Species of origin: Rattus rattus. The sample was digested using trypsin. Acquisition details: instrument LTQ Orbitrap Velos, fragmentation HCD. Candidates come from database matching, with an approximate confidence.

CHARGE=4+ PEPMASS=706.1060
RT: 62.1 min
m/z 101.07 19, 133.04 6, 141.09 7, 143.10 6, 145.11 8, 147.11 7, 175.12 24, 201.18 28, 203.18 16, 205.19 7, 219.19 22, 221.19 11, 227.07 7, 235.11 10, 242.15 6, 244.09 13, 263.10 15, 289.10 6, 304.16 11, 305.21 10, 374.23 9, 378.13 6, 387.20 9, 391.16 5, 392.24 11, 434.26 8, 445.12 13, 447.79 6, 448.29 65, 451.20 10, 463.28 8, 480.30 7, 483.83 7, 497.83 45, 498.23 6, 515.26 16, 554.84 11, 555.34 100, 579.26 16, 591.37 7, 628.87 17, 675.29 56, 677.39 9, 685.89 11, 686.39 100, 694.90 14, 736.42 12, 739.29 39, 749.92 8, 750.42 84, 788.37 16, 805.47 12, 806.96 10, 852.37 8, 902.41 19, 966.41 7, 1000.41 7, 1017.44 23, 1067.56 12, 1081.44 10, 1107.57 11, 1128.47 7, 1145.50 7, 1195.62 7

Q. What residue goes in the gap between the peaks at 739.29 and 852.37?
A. The spacing comes out at 113.08. That corresponds to leucine or isoleucine (L/I), residue mass 113.08.

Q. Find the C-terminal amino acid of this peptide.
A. Arginine [R].

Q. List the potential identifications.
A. [iTRAQ8plex]-SAK[iTRAQ8plex]VDFDQLQDNLC[Carbamidomethyl]QM[Oxidation]ER
Chance of being right: 0.99

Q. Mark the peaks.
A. y1 +R at 175.12; y2 +E at 304.16; y3 +M[Oxidation] at 451.20; y4 +Q at 579.26; y5 +C[Carbamidomethyl] at 739.29; y6 +L at 852.37; y7 +N at 966.41; y8 +D at 1081.44; b1 +[iTRAQ8plex]-S at 392.24; b2 +A at 463.28; b3^2 +K[iTRAQ8plex] at 448.29; b4^2 +V at 497.83; b5^2 +D at 555.34; b6^2 +F at 628.87; b7^2 +D at 686.39; b8^2 +Q at 750.42; b9^2 +L at 806.96; y3-CH4SO at 387.20; y4-CH4SO at 515.26; y5-CH4SO at 675.29; y6-CH4SO at 788.37; y7-CH4SO at 902.41; y8-CH4SO at 1017.44; y9-CH4SO at 1145.50; b7-H2O^2 at 677.39; internal-DF-CO at 235.11; internal-QL at 242.15; internal-DQ at 244.09; internal-DF at 263.10; internal-C[Carbamidomethyl]Q at 289.10; internal-DFD at 378.13; internal-FDQ at 391.16; imm. Q at 101.07; imm. C(cam) at 133.04; tag ion at 305.21